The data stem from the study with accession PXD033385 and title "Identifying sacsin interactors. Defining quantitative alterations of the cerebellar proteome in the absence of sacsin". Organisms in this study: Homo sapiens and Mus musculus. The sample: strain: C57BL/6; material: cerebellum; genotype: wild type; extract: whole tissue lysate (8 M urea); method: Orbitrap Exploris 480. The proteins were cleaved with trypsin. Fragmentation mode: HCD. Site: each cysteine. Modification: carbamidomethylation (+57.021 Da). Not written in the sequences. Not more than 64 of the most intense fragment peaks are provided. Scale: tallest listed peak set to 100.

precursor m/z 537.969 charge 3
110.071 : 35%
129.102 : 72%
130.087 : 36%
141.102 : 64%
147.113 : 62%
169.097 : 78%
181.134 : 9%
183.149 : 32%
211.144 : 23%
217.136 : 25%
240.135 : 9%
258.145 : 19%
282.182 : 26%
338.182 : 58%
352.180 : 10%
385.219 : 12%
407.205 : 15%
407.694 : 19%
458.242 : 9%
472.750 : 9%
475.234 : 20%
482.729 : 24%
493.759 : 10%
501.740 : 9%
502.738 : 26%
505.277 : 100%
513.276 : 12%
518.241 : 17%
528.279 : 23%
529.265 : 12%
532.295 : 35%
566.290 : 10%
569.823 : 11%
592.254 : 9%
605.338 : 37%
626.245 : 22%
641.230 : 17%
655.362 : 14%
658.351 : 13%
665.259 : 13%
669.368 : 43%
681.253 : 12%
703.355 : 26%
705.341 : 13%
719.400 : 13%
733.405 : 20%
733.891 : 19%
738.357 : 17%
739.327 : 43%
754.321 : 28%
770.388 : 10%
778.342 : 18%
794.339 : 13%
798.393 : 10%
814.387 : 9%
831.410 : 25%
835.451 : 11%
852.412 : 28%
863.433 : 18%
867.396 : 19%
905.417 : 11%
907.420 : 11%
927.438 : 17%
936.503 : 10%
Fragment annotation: 147.11 [y1] | 385.22 [b3] | 513.28 [b4] | 569.82 [b9²⁺] | 605.34 [b10²⁺] | 669.37 [b11²⁺] | 129.10 [y1-H2O] | 130.09 [y1-NH3] | 258.15 [y2-NH3] | 719.40 [y12-H2O²⁺] | 532.30 [parent-NH3³⁺]
Candidates, best first:
#1 RIDQLNRELAQQK (confident, 99%)
Calculated mass: 1610.8853 Da
Backbone bonds with an ion: 6 of 12
Order taken from the database: R1-D3, L5-L9
Apparently also in the isolation window: MLQHIDYR [z=2] - 338.18 [y2] | 566.29 [y4] | 703.36 [y5] | 738.36 [b6] | 831.41 [y6]